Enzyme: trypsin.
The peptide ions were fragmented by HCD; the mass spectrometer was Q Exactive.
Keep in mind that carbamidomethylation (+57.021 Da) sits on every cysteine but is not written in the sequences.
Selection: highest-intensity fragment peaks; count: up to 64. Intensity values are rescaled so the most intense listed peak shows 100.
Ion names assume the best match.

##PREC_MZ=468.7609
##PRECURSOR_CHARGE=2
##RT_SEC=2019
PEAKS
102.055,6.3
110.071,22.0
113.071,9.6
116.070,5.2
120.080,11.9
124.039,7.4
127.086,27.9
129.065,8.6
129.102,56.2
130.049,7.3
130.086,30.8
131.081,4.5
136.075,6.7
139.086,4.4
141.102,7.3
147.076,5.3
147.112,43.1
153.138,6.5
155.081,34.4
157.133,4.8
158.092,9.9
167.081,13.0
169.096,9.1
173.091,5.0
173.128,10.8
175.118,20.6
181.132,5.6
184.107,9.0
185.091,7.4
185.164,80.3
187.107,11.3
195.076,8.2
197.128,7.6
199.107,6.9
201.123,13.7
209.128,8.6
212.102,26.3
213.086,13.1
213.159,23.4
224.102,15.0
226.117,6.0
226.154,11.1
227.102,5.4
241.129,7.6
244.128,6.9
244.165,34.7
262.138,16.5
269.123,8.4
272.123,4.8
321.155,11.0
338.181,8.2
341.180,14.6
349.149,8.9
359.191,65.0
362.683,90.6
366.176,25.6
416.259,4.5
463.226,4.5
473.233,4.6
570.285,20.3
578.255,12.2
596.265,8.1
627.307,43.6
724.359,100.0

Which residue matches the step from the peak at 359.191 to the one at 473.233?
Difference 114.042, in line with asparagine (N) (residue mass 114.043).

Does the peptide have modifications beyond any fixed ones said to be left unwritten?
Negative.

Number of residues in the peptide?
9 residues.

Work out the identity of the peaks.
127.09 PG-28 internal; 129.10 y1-18; 130.09 y1-17; 147.11 y1; 155.08 PG internal; 184.11 PN-28 internal; 185.09 PD-28 internal; 185.16 a2; 212.10 PN internal; 213.09 PD internal; 213.16 b2; 244.13 y2-18; 262.14 y2; 269.12 GPN internal; 341.18 y3-18; 359.19 y3; 362.68 y7(2+); 366.18 PGPN internal; 463.23 PGPNP internal; 473.23 y4; 570.29 y5; 578.26 PGPNPD internal; 627.31 y6; 724.36 y7

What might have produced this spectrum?
VLPGPNPDK
Est. probability: 0.99
Other candidates: none found

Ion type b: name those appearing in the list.
b2.

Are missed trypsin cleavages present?
It has none.

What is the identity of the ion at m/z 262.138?
The ion y2 gives the peak at m/z 262.138; it corresponds to the last 2 residues (DK), charge 1+.